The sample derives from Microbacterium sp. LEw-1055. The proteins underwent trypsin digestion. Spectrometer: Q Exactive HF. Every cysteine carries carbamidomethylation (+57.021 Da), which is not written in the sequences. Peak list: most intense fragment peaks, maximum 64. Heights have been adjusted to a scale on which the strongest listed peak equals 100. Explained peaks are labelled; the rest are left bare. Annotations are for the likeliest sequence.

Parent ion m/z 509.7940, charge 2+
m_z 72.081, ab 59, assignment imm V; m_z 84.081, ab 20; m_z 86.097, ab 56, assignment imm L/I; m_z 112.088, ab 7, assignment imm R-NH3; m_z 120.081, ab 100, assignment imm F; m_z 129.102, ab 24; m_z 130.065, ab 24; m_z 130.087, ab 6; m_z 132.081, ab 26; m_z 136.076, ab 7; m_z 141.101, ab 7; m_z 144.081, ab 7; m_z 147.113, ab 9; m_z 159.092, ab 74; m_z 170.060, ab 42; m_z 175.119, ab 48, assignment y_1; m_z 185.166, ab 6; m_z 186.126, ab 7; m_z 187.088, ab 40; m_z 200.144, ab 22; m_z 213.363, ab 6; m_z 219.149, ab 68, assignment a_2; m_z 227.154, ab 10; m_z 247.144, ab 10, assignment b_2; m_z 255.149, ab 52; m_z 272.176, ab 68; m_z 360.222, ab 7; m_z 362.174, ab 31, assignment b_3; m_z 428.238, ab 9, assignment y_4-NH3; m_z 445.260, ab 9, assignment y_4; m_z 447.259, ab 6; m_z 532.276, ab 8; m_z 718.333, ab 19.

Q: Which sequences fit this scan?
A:
#1 FVDLVGGRR | 0.95

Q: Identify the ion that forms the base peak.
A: The m/z 120.081 peak is imm F, meaning the immonium ion of phenylalanine.

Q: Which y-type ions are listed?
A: y1 and y4.

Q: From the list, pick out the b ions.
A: b2 and b3.

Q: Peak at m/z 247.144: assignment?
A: The ion observed at m/z 247.144 is b_2. It represents the first 2 residues (FV), charge 1+.